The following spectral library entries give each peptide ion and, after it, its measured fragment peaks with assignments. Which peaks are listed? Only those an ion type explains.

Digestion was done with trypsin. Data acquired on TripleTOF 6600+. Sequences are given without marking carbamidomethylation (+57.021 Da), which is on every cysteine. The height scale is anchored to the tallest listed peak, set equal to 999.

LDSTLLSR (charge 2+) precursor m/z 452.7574
201.123   107 [a2]
229.118   632 [b2]
316.155   80 [b3]
375.234   188 [y3]
399.189   107 [b4-18]
417.196   80 [b4]
488.317   268 [y4]
512.269   54 [b5-18]
530.279   92 [b5]
589.367   375 [y5]
676.395   999 [y6]
791.431   403 [y7]
904.509   428 [p]
Conf.: confident